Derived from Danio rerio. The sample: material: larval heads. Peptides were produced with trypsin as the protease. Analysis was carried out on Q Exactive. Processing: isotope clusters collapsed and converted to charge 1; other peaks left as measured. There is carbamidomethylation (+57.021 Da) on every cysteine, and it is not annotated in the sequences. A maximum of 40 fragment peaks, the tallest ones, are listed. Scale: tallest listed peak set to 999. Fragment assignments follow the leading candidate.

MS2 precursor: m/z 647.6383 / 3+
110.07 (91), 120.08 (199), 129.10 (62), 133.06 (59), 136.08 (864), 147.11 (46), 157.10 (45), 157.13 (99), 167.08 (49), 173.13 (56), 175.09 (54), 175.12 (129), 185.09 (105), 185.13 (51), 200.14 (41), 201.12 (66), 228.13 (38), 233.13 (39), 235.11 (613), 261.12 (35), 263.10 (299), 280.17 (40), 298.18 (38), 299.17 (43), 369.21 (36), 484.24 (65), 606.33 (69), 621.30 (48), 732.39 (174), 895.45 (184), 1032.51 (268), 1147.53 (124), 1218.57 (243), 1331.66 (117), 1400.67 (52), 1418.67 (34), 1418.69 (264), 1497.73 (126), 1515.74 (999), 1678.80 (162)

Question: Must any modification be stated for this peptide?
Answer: Modifications to report: none.

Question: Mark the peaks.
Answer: 175.12 y1 +R, 732.39 y6, 895.45 y7 +Y, 1032.51 y8 +H, 1147.53 y9 +D, 1218.57 y10 +A, 1331.66 y11 +I, 1418.69 y12 +S, 1515.74 y13 +P, 1678.80 y14 +Y, 263.10 b2 +DF, 1400.67 y12-H2O, 1497.73 y13-H2O, 235.11 a2, 157.10 internal-PS-CO, 157.13 internal-IA-CO, 167.08 internal-PS-H2O, 173.13 internal-SI-CO, 185.09 internal-PS, 185.13 internal-IA, 201.12 internal-SI, 233.13 internal-YP-CO, 261.12 internal-YP, 280.17 internal-PSI-H2O, 298.18 internal-PSI, 369.21 internal-PSIA, 484.24 internal-PSIAD, 621.30 internal-PSIADH, 110.07 immonium H, 120.08 immonium F, 136.08 immonium Y

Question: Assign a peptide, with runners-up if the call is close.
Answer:
1. DFYPSIADHYSEVLER [99%]

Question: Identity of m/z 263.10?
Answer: m/z 263.10 is identified as b2, representing the first 2 residues (DF), charge 1+.

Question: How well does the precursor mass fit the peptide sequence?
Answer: Compared with the calculated m/z (647.6390), the error amounts to -1.1 ppm.